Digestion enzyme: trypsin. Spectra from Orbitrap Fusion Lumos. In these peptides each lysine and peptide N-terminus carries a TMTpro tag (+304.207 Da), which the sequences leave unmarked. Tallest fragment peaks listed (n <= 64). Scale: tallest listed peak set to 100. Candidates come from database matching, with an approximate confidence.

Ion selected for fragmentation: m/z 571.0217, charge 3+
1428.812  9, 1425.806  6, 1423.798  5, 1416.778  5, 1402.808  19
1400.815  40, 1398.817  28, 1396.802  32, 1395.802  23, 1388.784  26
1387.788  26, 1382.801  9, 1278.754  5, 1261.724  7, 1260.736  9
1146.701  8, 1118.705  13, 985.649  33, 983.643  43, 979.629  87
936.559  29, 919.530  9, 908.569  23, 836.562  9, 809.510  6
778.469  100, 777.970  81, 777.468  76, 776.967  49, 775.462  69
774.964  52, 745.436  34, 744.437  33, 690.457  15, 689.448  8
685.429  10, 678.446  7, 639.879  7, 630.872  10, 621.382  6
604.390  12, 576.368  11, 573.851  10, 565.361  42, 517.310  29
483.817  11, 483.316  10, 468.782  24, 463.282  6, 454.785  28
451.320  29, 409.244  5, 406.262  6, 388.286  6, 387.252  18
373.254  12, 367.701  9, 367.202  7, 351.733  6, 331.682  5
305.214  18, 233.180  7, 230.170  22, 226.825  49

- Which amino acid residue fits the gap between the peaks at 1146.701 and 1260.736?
  The peaks are 114.035 apart, matching asparagine (N) with residue mass 114.043.

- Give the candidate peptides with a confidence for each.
  RQLAYPINK (confidence 99%)

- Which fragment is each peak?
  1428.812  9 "?", 1425.806  6 "?", 1423.798  5 "?", 1416.778  5 "?", 1402.808  19 "?"
1400.815  40 "?", 1398.817  28 "?", 1396.802  32 "?", 1395.802  23 "?", 1388.784  26 "?"
1387.788  26 "?", 1382.801  9 "?", 1278.754  5 "?", 1261.724  7 "?", 1260.736  9 "b8"
1146.701  8 "b7", 1118.705  13 "a7", 985.649  33 "?", 983.643  43 "?", 979.629  87 "?"
936.559  29 "b5", 919.530  9 "b5-NH3", 908.569  23 "a5", 836.562  9 "?", 809.510  6 "?"
778.469  100 "?", 777.970  81 "?", 777.468  76 "?", 776.967  49 "?", 775.462  69 "?"
774.964  52 "?", 745.436  34 "?", 744.437  33 "?", 690.457  15 "?", 689.448  8 "?"
685.429  10 "b3-NH3", 678.446  7 "y3", 639.879  7 "?", 630.872  10 "b8^2", 621.382  6 "?"
604.390  12 "?", 576.368  11 "?", 573.851  10 "b7^2", 565.361  42 "y2", 517.310  29 "b6^2"
483.817  11 "?", 483.316  10 "?", 468.782  24 "b5^2", 463.282  6 "?", 454.785  28 "?"
451.320  29 "y1", 409.244  5 "?", 406.262  6 "?", 388.286  6 "?", 387.252  18 "b4^2"
373.254  12 "?", 367.701  9 "?", 367.202  7 "?", 351.733  6 "b3^2", 331.682  5 "?"
305.214  18 "whole tag", 233.180  7 "?", 230.170  22 "?", 226.825  49 "?"